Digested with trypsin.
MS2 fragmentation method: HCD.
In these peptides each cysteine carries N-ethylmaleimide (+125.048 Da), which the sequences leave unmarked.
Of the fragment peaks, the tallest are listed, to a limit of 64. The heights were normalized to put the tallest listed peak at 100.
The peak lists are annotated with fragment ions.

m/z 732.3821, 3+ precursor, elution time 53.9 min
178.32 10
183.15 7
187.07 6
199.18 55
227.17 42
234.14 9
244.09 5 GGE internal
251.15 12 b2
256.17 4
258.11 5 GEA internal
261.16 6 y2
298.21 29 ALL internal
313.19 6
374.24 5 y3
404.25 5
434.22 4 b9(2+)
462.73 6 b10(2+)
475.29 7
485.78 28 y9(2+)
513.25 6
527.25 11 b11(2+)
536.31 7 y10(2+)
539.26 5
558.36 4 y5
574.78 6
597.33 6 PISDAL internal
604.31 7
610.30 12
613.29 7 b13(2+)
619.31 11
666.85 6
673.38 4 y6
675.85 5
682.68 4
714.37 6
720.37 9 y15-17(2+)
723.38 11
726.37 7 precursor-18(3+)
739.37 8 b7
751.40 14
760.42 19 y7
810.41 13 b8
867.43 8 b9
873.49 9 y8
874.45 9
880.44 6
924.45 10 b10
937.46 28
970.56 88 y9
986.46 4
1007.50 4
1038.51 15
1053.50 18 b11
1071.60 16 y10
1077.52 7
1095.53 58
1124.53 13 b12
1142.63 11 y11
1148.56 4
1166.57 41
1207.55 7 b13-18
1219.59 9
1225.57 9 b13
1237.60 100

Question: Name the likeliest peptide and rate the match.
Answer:
#1 IHTATSQAGGEATPISDALLNK | 0.99

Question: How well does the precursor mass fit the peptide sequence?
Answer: Compared with the calculated m/z (732.3816), the error amounts to +0.7 ppm.